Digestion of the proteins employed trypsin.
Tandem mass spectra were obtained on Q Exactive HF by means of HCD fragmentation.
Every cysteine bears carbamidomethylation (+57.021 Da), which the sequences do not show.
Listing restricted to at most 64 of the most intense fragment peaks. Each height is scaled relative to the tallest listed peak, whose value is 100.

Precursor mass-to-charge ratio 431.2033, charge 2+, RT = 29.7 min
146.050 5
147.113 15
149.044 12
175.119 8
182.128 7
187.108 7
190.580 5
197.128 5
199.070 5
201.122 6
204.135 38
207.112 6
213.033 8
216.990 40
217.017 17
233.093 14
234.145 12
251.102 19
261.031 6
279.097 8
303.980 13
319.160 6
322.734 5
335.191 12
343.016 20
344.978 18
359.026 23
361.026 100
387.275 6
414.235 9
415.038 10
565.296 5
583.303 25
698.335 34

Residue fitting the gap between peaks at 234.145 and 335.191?
That is a gap of 101.046, so it matches threonine (T) (residue mass 101.048).

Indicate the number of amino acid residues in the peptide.
Its length is 7 residues.

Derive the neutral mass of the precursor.
860.392 Da, found by subtracting 1.00728 from the m/z and multiplying the difference by 2.

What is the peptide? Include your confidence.
YDFTTSK (98%)

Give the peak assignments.
147.113 [y1], 234.145 [y2], 335.191 [y3], 583.303 [y5], 698.335 [y6], 279.097 [b2], 565.296 [y5-H2O], 251.102 [a2]